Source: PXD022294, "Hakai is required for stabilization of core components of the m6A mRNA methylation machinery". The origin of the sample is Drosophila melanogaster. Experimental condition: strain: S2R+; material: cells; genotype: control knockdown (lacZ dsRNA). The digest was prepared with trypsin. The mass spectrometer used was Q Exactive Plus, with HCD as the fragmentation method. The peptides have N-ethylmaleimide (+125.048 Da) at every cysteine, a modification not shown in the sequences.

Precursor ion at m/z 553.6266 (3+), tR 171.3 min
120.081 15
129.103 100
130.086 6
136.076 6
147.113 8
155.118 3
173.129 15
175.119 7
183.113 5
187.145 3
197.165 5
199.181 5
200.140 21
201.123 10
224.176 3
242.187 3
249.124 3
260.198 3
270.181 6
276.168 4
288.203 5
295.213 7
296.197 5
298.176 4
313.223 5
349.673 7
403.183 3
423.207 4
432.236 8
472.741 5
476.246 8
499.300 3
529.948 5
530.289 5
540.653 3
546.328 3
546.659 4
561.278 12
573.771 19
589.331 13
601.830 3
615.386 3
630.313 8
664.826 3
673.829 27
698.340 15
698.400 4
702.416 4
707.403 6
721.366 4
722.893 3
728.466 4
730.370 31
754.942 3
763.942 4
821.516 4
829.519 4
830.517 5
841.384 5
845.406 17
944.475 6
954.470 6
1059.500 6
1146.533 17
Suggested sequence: AKLSISDVFHEWAR (very high)
Mods: none; Elemental formula: C76H115N21O21; Error: +0.2 ppm; Matched intensity: 53%; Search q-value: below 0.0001; Measured neutral mass: 1657.858 Da; Stretches of unproven order: W12-A13
Peak assignments: y1 = 175.119, y3 = 432.236, y4 = 561.278, y5 = 698.340, y5(2+) = 349.673, y6 = 845.406, y6(2+) = 423.207, y7 = 944.475, y7(2+) = 472.741, y8 = 1059.500, y9 = 1146.533, y9(2+) = 573.771, y10(2+) = 630.313, y11(2+) = 673.829, y12(2+) = 730.370, y13(3+) = 529.948, b2 = 200.140, b3 = 313.223, y11-18(2+) = 664.826, y12-18(2+) = 721.366, b2-17 = 183.113, b3-18 = 295.213, b3-17 = 296.197, internal LS-28 = 173.129, internal LS = 201.123, internal KL = 242.187, internal SISD = 403.183, F immonium = 120.081